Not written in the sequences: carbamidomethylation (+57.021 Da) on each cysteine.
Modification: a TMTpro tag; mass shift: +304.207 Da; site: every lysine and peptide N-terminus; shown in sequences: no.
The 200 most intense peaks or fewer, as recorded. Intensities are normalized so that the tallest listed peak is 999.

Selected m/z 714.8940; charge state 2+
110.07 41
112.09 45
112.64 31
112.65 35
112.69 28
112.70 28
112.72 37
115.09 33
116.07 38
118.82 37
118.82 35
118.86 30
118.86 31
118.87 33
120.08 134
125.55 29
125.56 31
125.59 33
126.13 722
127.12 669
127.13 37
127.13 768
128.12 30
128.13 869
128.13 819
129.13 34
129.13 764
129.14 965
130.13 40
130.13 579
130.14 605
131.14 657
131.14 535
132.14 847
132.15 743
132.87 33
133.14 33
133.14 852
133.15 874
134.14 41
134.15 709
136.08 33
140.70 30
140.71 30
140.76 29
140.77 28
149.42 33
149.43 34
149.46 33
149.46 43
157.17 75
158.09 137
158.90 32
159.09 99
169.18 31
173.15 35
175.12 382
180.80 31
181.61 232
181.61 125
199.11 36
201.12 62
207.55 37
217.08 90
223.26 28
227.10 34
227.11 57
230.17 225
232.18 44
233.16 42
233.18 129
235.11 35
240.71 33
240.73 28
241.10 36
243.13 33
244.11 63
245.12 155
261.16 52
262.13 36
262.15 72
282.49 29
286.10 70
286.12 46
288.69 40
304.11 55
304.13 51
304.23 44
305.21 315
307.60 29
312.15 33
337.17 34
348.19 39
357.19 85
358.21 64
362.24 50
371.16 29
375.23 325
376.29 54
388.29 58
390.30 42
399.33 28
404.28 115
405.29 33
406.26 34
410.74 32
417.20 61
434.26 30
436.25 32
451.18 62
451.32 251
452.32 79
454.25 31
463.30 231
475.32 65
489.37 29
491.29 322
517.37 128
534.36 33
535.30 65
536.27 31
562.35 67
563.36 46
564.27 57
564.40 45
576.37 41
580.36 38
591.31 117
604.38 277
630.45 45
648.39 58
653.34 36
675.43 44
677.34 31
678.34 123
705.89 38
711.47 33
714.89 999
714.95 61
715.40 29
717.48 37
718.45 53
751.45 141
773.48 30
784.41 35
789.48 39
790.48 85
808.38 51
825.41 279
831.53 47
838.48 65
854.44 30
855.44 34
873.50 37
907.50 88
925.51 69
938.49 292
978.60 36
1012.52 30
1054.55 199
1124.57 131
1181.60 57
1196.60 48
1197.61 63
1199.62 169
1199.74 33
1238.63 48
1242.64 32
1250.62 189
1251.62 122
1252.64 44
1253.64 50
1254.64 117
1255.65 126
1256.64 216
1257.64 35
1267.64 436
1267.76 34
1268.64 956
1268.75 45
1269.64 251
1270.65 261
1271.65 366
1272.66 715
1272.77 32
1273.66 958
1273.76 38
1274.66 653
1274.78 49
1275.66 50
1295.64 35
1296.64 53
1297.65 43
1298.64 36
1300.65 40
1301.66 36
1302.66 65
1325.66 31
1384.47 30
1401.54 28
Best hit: WIFSSELSR
Estimated confidence: 0.99
Modifications: only the fixed ones; Monoisotopic mass: 1427.7734 Da; Matched intensity: 59%; Bond coverage: 8 of 8; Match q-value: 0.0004; Source protein: Nuclear cap-binding protein subunit 1 (NCBP1, Q09161); Neutral mass: 1427.773 Da; Cleavage: one end was not made by the enzyme; Residues the ladder does not order: none
Peak annotations: 112.09: Imm-R-NH3, 120.08: Imm-F, 126.13: tag reporter, 127.12: tag reporter, 127.13: tag reporter, 127.13: tag reporter, 128.12: tag reporter, 128.13: tag reporter, 128.13: tag reporter, 129.13: tag reporter, 129.13: tag reporter, 129.14: tag reporter, 130.13: tag reporter, 130.13: tag reporter, 130.14: tag reporter, 131.14: tag reporter, 131.14: tag reporter, 132.14: tag reporter, 132.15: tag reporter, 133.14: tag reporter, 133.14: tag reporter, 133.15: tag reporter, 134.14: tag reporter, 134.15: tag reporter, 158.09: y1-NH3, 159.09: Imm-W, 175.12: y1, 245.12: y2-NH3, 262.15: y2, 286.10: int. SSE-H2O, 304.11: int. SSE, 305.21: tag ion, 348.19: int. IFS, 358.21: y3-NH3, 375.23: y3, 417.20: int. SSEL, 451.18: int. FSSE, 463.30: a1, 491.29: b1, 591.31: y5, 604.38: b2, 678.34: y6, 705.89: p-H2O^2, 714.89: p^2, 715.40: p^2 13C, 751.45: b3, 808.38: y7-NH3, 825.41: y7, 838.48: b4, 907.50: b5-H2O, 925.51: b5, 938.49: y8, 1054.55: b6

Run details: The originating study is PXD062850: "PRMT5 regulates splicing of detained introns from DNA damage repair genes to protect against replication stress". Sample source (organism): Homo sapiens. Enzymatic digestion was performed using trypsin. Spectra from Orbitrap Eclipse, fragmentation method HCD.